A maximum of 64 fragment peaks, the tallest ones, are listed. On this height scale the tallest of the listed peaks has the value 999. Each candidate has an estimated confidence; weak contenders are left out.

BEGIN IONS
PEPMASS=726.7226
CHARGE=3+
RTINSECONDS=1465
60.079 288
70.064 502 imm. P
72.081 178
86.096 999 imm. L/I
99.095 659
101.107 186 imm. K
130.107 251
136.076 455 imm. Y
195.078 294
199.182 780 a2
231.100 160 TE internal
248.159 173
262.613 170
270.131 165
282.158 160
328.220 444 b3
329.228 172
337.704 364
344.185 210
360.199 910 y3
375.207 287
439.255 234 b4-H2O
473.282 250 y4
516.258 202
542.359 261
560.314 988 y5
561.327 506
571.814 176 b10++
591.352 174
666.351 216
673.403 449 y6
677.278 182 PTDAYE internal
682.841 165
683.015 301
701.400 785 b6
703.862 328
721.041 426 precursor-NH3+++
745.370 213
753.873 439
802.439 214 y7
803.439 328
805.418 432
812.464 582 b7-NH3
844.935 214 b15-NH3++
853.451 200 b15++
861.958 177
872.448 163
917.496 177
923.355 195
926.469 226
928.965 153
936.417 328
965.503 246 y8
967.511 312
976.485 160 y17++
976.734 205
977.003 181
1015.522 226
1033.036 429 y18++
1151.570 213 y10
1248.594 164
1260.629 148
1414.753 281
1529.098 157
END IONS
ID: LLTELMKPTDAYELSIANR
Est. probability: 0.99
PTMs: none
Formula: C96H160N24O31S
Theoretical neutral mass: 2177.1402 Da
Error: +2.6 ppm
Cleavages seen: 12 of 18
Source protein: Serpin domain-containing protein (LOC100051301, A0A5F5PZN6)
Protein positions: 88-106
Taxon: Equus caballus
Measured neutral mass: 2177.146 Da

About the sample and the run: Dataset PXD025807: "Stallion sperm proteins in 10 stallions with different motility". The sample under study is from Equus caballus. Experimental condition: material: spermatozoa; method: reversed-phase UHPLC, positive ESI, Q-TOF, auto MS/MS, label-free. The proteins underwent trypsin digestion. The method of fragmentation was CID.